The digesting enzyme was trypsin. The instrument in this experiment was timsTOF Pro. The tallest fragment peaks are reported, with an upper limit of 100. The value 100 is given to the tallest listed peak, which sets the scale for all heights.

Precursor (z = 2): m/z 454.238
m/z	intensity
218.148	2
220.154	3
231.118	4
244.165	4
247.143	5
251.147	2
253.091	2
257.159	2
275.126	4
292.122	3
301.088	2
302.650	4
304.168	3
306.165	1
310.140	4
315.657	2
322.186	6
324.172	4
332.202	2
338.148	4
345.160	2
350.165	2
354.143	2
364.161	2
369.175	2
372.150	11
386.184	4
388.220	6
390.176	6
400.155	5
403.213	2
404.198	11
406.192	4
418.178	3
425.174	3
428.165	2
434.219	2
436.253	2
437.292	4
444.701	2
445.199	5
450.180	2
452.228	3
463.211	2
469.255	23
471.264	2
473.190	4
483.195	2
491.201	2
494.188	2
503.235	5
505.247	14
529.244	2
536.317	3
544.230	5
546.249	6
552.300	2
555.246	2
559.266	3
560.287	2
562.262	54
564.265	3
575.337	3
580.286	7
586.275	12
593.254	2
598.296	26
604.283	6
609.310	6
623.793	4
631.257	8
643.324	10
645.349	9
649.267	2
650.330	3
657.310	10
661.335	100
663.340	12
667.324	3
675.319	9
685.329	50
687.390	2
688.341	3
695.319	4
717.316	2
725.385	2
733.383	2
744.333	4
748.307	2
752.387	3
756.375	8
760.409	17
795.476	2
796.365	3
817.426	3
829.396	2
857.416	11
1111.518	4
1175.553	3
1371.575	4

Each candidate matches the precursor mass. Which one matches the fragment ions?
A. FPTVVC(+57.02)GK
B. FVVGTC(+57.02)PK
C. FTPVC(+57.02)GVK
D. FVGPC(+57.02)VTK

(B)
Per candidate, the matched b and y ions number 3 for A, 7 for B, 1 for C and 4 for D.

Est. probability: 99%
Ions assigned: 244.165 is y2 +PK, 404.198 is y3 +C(+57.02), 505.247 is y4 +T, 562.262 is y5 +G, 661.335 is y6 +V, 760.409 is y7 +V, 247.143 is b2 +FV, 386.184 is y3-H2O, 643.324 is y6-H2O, 418.178 is internal VGTC(+57.02)
Looks chimeric with: IHHDTASEFFR [z=3] - 322.186 is y2, 469.255 is y3, 503.235 is b4, 598.296 is y4, 604.283 is b5, 675.319 is b6, 685.329 is y5, 857.416 is y7